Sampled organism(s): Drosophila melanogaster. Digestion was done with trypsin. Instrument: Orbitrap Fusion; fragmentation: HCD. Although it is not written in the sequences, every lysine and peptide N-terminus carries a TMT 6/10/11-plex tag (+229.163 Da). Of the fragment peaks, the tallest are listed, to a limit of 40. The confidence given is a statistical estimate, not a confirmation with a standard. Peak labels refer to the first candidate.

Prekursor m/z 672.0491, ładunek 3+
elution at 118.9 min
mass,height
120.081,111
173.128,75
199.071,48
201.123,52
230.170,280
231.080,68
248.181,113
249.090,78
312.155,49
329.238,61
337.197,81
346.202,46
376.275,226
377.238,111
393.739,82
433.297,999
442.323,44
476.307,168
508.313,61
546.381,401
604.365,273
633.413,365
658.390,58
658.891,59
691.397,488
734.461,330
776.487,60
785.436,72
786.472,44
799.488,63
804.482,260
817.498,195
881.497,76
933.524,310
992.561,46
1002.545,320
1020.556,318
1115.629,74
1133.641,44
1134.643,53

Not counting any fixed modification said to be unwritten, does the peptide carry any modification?
Yes, the peptide has oxidation on M9.

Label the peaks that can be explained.
* 376.28 = y1
* 433.30 = y2
* 546.38 = y3
* 633.41 = y4
* 734.46 = y5
* 881.50 = y6
* 377.24 = b1
* 476.31 = b2
* 604.37 = b3
* 691.40 = b4
* 804.48 = b5
* 933.52 = b6
* 1020.56 = b7
* 1133.64 = b8
* 817.50 = y6-CH4SO
* 786.47 = b5-H2O
* 1002.55 = b7-H2O
* 1115.63 = b8-H2O
* 776.49 = a5
* 992.56 = a7
* 173.13 = int SL-CO
* 201.12 = int SL
* 231.08 = int M[Oxidation]T-H2O
* 249.09 = int M[Oxidation]T
* 120.08 = immonium F
* 230.17 = intact tag
* 1134.64 = b8 M+1

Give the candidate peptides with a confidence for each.
FVQSLESIM[Oxidation]TSLGK
P(correct): 0.99